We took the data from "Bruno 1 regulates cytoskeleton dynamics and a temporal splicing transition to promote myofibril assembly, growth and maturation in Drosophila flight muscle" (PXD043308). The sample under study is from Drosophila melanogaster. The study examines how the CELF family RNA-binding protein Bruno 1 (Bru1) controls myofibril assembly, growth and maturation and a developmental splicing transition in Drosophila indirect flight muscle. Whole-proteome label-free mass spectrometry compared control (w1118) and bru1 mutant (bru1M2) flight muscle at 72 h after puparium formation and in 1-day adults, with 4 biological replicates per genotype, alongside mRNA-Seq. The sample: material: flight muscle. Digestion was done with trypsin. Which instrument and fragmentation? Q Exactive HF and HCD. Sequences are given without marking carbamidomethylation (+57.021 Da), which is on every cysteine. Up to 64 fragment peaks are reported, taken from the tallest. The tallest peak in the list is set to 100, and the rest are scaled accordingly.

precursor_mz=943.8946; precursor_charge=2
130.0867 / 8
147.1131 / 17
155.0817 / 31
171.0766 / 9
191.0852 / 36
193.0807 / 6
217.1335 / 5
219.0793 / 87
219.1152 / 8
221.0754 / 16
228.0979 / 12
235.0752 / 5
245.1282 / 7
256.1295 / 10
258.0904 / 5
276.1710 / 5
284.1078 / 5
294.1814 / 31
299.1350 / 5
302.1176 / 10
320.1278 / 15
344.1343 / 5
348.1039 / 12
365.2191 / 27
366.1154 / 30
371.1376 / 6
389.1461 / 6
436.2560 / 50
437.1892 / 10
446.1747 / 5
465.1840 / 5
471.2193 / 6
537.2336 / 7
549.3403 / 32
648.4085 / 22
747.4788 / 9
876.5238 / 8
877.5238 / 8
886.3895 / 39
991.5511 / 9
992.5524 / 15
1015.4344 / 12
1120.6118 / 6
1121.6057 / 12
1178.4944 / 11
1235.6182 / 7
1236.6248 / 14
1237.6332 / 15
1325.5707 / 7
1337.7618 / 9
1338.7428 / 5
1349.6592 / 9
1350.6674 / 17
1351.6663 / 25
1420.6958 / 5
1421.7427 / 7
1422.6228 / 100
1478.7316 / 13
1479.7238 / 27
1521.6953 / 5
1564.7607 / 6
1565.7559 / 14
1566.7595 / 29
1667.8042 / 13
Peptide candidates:
1) MSM(+15.99)VPFYEPYYCQR (0.55)
2) M(+15.99)SMVPFYEPYYCQR (0.35)
Too few site-determining ions to place the modification firmly.
Fragment assignments (top candidate): 191.0852 (a2); 219.0793 (b2); 302.1176 (b3-CH4SO); 348.1039 (b3-H2O); 366.1154 (b3); 437.1892 (a4); 465.1840 (b4); 537.2336 (int(PFYE)); 886.3895 (y6); 1015.4344 (y7); 1178.4944 (y8); 1325.5707 (y9); 1422.6228 (y10); 1521.6953 (y11)
Another precursor seems to contribute: M(+15.99)ATSGANDEDEVVIAAFK (2+), giving 147.1131 (y1); 294.1814 (y2); 320.1278 (b3); 365.2191 (y3); 436.2560 (y4); 549.3403 (y5); 648.4085 (y6); 747.4788 (y7); 876.5238 (y8); 991.5511 (y9); 1235.6182 (y11); 1349.6592 (y12); 1420.6958 (y13); 1564.7607 (y15)